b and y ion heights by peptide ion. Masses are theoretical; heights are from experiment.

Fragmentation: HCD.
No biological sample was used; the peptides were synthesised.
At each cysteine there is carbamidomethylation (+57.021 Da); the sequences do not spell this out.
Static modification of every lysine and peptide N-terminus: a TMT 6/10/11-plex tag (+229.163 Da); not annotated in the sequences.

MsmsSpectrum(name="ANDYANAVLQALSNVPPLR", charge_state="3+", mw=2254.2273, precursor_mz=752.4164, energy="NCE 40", masses=np.array([175.119, 301.207, 385.256, 415.250, 482.309, 530.277, 581.377, 693.341, 764.378, 782.452, 863.486, 878.421, 895.536, 949.458, 966.573, 1048.526, 1094.632, 1161.610, 1207.716]), heights=np.array([0.46, 0.08, 0.13, 0.05, 1.00, 0.53, 0.08, 0.44, 0.53, 0.33, 0.06, 0.50, 0.23, 0.72, 0.23, 0.35, 0.20, 0.12, 0.13]), ion=["y1", "b1", "y3", "b2", "y4", "b3", "y5", "b4", "b5", "y7", "y16 2+", "b6", "y8", "b7", "y9", "b8", "y10", "b9", "y11"])

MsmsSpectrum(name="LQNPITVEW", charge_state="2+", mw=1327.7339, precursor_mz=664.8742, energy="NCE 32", masses=np.array([205.097, 334.140, 343.254, 471.313, 585.356, 682.409, 795.493, 896.540, 995.609, 1124.651]), heights=np.array([0.20, 0.05, 0.07, 0.13, 1.00, 0.08, 0.40, 0.45, 0.23, 0.26]), ion=["y1", "y2", "b1", "b2", "b3", "b4", "b5", "b6", "b7", "b8"])

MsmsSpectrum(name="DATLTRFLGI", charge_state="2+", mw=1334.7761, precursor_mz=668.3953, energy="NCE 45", masses=np.array([132.102, 189.123, 345.197, 416.234, 444.261, 517.282, 517.795, 602.848, 605.377, 630.366, 706.425, 731.414, 819.509, 920.556, 991.594]), heights=np.array([0.11, 0.19, 0.65, 0.35, 0.42, 1.00, 0.08, 0.12, 0.08, 0.91, 0.13, 0.25, 0.07, 0.07, 0.64]), ion=["y1", "y2", "b1", "b2", "b6 2+", "b3", "b7 2+", "b9 2+", "y5", "b4", "y6", "b5", "y7", "y8", "y9"])

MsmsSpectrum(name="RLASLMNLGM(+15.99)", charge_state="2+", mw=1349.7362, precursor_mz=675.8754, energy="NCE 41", masses=np.array([166.053, 223.075, 336.159, 385.758, 386.271, 451.278, 499.355, 508.300, 564.842, 570.393, 593.352, 657.424, 770.509, 901.549, 1015.592, 1128.676, 1185.698]), heights=np.array([0.42, 0.34, 0.04, 0.17, 0.13, 0.41, 0.02, 1.00, 0.10, 0.05, 0.10, 0.14, 0.34, 0.34, 0.86, 0.06, 0.03]), ion=["y1", "y2", "y3", "b5 2+", "b1", "b6 2+", "b2", "b7 2+", "b8 2+", "b3", "b9 2+", "b4", "b5", "b6", "b7", "b8", "b9"])

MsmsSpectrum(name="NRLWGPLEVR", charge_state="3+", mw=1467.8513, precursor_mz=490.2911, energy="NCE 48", masses=np.array([175.119, 250.661, 274.187, 307.187, 344.213, 400.242, 403.230, 428.753, 477.280, 485.279, 500.314, 516.314, 533.822, 598.343, 613.367, 670.388, 856.468, 969.552]), heights=np.array([0.93, 0.34, 1.00, 0.04, 0.24, 0.04, 0.14, 0.51, 0.35, 0.02, 0.05, 0.22, 0.12, 0.07, 0.20, 0.34, 0.16, 0.04]), ion=["y1", "b2 2+", "y2", "y5 2+", "b1", "b4 2+", "y3", "b5 2+", "b6 2+", "y8 2+", "b2", "y4", "b7 2+", "b8 2+", "y5", "y6", "y7", "y8"])

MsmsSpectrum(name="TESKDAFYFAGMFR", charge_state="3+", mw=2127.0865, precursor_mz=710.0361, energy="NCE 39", masses=np.array([175.119, 322.187, 331.218, 452.779, 460.260, 510.292, 545.811, 547.292, 581.286, 619.345, 700.877, 728.355, 774.411, 791.408, 809.930, 834.924, 838.440, 891.418, 899.445, 903.960, 977.495, 1038.487, 1109.524, 1224.551]), heights=np.array([0.59, 0.09, 0.19, 0.06, 0.18, 1.00, 0.28, 0.05, 0.17, 0.56, 0.62, 0.17, 0.25, 0.03, 0.20, 0.14, 0.44, 0.20, 0.13, 0.06, 0.14, 0.09, 0.30, 0.06]), ion=["y1", "y2", "b1", "b4 2+", "b2", "b5 2+", "b6 2+", "b3", "y5", "b7 2+", "b8 2+", "y6", "b9 2+", "y11 2+", "b10 2+", "y12 2+", "b11 2+", "y7", "y13 2+", "b12 2+", "b13 2+", "y8", "y9", "y10"])

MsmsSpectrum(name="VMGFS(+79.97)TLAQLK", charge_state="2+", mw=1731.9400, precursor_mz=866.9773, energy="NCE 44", masses=np.array([329.239, 376.276, 460.279, 489.360, 517.301, 617.418, 664.369, 688.456, 801.540, 902.587]), heights=np.array([1.00, 0.63, 0.41, 0.34, 0.41, 0.20, 0.15, 0.18, 0.03, 0.03]), ion=["b1", "y1", "b2", "y2", "b3", "y3", "b4", "y4", "y5", "y6"])